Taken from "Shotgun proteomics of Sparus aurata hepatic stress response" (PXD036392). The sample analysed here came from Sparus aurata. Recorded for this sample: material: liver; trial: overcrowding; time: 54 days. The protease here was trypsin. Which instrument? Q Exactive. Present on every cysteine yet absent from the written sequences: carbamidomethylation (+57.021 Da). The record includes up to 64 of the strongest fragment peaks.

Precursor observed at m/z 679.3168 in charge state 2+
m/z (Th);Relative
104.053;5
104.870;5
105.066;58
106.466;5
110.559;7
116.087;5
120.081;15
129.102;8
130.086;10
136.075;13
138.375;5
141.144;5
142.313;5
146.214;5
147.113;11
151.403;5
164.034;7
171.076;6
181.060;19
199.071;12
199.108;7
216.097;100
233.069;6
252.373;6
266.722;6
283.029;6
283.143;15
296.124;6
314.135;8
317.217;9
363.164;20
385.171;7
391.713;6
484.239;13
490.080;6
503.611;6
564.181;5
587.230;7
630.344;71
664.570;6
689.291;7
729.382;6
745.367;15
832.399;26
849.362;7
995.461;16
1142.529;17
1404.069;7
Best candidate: SQFYSDPTDAVK (near certain)
PTMs: none
Chemical formula: C60H88N14O22
Monoisotopic mass: 1356.6198 Da
Error: -0.5 ppm
Share of listed intensity explained: 61%
Bonds covered: 7 of 11
Protein match: Succinyl-CoA:3-ketoacid-coenzyme A transferase (OXCT2, A0A671V3I3)
Taxon: Sparus aurata
Cleavage: one end was not made by the enzyme
Order taken from the database: S1-Q2, P7-D9, A10-V11
Peak assignments:
imm F 120.08
y1-H2O 129.10
y1-NH3 130.09
imm Y 136.08
y1 147.11
b2-NH3 199.07
int(PT) 199.11
b2 216.10
int(DPT-H2O) 296.12
int(DPT) 314.14
y3 317.22
b3 363.16
int(PTDA) 385.17
int(PTDAV) 484.24
y6 630.34
y7 745.37
y8 832.40
y9 995.46
y10 1142.53